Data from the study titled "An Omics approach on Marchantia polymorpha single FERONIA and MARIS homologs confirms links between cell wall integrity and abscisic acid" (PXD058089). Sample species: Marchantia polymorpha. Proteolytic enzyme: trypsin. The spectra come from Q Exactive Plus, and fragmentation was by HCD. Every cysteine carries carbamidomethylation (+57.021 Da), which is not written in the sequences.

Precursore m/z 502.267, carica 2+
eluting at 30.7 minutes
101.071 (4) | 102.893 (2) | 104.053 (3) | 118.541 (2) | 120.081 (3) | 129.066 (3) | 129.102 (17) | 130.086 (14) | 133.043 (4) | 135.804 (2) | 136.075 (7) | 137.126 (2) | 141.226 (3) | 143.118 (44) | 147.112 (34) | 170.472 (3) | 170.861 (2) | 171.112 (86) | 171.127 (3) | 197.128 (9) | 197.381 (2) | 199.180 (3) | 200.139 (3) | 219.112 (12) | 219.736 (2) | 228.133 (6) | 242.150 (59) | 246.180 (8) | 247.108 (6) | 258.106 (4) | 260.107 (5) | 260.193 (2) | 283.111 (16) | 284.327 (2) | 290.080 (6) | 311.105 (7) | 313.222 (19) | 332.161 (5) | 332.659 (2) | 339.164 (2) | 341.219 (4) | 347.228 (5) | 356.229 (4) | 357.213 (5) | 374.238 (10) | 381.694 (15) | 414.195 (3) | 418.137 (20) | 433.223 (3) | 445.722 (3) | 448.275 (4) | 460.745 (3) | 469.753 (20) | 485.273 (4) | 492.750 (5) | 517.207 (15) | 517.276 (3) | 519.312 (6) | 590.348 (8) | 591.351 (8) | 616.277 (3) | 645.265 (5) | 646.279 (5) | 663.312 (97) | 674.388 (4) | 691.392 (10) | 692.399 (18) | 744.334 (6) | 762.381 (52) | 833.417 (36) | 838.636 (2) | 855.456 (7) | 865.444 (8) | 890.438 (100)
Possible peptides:
#1 LGAVCEQVK | secure, 99%
Modified residues: only the fixed ones
Explained intensity: 74%
Precursor neutral mass: 1002.519 Da
Fragment annotation:
y1 +K 147.112
y2 +V 246.180
y3 +Q 374.238
y5 +CE 663.312
y5²⁺ 332.161
y6 +V 762.381
y6²⁺ 381.694
y7 +A 833.417
y8 +G 890.438
y8²⁺ 445.722
b2 +LG 171.112
b3 +A 242.150
b4 +V 341.219
y1-H2O 129.102
y1-NH3 130.086
y3-H2O 356.229
y3-NH3 357.213
y4-H2O 485.273
a2 143.118
a4 313.222
internal GA 129.066
internal QV-CO 200.139
internal QV 228.133
internal EQ 258.106
internal VC 260.107
internal CE 290.080
internal CEQ 418.137
internal VCEQ 517.207
Imm-Q 101.071
Imm-C(cam) 133.043
Probably mixed in: M(ox)YTAATSLK/2 at m/z 501.25, with b2 311.105, y3 347.228, y4 448.275, y5 519.312, y6 590.348, y7 691.392